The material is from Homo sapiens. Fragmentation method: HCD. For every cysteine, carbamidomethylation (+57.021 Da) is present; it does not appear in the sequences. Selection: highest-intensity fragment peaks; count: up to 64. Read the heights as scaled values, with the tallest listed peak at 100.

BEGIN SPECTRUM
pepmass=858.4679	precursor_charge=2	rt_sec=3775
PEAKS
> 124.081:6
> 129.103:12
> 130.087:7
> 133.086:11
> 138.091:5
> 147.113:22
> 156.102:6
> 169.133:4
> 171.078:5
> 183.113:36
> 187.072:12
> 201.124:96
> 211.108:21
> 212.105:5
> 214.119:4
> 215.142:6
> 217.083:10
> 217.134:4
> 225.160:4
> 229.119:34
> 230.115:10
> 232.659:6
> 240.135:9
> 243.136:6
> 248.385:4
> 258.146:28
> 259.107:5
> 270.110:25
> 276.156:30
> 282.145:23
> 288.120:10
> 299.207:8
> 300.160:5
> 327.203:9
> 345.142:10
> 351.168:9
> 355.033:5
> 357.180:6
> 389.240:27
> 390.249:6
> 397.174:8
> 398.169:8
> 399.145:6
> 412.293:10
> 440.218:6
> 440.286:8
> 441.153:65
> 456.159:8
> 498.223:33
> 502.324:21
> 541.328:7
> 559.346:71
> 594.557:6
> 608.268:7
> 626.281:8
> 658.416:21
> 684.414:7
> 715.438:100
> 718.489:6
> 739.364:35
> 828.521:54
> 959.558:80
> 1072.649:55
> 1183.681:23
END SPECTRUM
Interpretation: EVADTQLMLGVGLIEK [99%]
Calculated mass: 1714.9175 Da
Error: +2.2 ppm
Cleavages seen: 12 of 15
Protein match: DENN domain-containing protein 10 (DENND10, Q8TCE6)
Location: 5-20
Matched peaks: 129.103 (y1-18) | 130.087 (y1-17) | 147.113 (y1) | 187.072 (internal AD) | 201.124 (a2) | 211.108 (b2-18) | 212.105 (internal TQ-18) | 214.119 (internal GVG) | 215.142 (internal IE-28) | 217.083 (internal DT) | 229.119 (b2) | 230.115 (internal TQ) | 243.136 (internal IE) | 258.146 (y2-18) | 270.110 (internal ADT-18) | 276.156 (y2) | 282.145 (b3-18) | 288.120 (internal ADT) | 300.160 (b3) | 327.203 (internal LGVG) | 345.142 (internal DTQ) | 389.240 (y3) | 397.174 (b4-18) | 498.223 (b5-18) | 502.324 (y4) | 559.346 (y5) | 626.281 (b6-18) | 658.416 (y6) | 715.438 (y7) | 739.364 (b7-18) | 828.521 (y8) | 959.558 (y9) | 1072.649 (y10) | 1183.681 (y11-17)